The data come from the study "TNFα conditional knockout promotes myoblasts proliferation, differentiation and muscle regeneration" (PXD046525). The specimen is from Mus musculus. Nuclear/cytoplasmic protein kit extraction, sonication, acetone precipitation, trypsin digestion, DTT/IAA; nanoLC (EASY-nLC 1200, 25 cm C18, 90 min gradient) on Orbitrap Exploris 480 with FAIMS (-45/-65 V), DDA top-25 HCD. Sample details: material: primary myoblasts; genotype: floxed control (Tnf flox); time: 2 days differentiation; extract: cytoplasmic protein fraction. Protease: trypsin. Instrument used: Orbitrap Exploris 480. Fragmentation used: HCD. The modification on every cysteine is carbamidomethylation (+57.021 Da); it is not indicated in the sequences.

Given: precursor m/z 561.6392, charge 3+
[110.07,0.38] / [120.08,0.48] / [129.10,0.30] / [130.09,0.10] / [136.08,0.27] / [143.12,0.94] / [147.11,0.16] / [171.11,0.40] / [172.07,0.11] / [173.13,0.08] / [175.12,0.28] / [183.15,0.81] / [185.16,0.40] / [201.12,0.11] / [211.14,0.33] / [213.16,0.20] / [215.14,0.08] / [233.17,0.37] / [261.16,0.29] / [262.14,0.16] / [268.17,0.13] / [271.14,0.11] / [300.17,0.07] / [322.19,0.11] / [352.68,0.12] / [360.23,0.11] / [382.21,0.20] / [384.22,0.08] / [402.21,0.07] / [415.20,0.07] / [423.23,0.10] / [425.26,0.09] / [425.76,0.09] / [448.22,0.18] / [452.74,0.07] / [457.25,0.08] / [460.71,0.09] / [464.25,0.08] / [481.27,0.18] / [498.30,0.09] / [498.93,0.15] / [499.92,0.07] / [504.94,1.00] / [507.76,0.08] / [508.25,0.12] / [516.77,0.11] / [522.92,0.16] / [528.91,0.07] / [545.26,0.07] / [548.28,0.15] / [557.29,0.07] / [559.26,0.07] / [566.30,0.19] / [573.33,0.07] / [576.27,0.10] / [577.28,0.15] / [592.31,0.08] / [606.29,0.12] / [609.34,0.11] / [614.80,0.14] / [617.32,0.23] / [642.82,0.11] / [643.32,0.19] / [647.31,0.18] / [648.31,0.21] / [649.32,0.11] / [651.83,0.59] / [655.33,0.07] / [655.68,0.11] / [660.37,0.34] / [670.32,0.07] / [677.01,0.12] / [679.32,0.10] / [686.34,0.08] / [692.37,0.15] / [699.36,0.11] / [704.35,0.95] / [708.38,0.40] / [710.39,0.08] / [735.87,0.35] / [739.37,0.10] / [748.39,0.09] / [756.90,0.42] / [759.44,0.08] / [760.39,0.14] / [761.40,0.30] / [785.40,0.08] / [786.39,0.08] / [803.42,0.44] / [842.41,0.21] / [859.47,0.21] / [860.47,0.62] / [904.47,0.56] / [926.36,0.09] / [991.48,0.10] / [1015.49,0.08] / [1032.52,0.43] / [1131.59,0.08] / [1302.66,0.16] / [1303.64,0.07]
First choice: AVPLGNVQTVSGHTFR - 99%
Modified residues: none
Elemental formula: C74H119N23O22
Matched intensity: 57%
Bonds covered: 12 of 15
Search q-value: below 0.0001
Protein: O-phosphoseryl-tRNA(Sec) selenium transferase (Sepsecs, Q6P6M7)
Protein's organism: Mus musculus
Measured neutral mass: 1681.896 Da
Order not shown by the fragments: A1-V2, G5-N6, G12-H13
Ions assigned:
y14 3+: 504.94
y6: 704.35
a2: 143.12
PL-CO internal: 183.15
y12 2+: 651.83
y8: 904.47
imm F: 120.08
y7: 803.42
y9: 1032.52
y14 2+: 756.90
y13 2+: 708.38
b2: 171.11
imm H: 110.07
PL internal: 211.14
y1: 175.12
y5: 617.32
PLGN internal: 382.21
y10 2+: 566.30
y12-NH3 2+: 643.32
y12: 1302.66
y11-NH3 2+: 614.80
b3: 268.17
y6 2+: 352.68
y9-NH3 2+: 508.25
y9 2+: 516.77
GN internal: 172.07
y2: 322.19
y12-H2O 2+: 642.82
TV internal: 201.12
GNV internal: 271.14
y3: 423.23
y14-NH3 2+: 748.39
y10: 1131.59
y6-H2O: 686.34
y9-H2O 2+: 507.76
LGNV internal: 384.22
TV-CO internal: 173.13
y7-H2O: 785.40
y7-NH3: 786.39
y9-NH3: 1015.49
y8 2+: 452.74
y7 2+: 402.21
y10-H2O 2+: 557.29
Apparently also in the isolation window: FIVLAQEGSR [z=2] - b2 261.16, b3 360.23, y4 448.22, y5 576.27, y6 647.31, y7 760.39, y8 859.47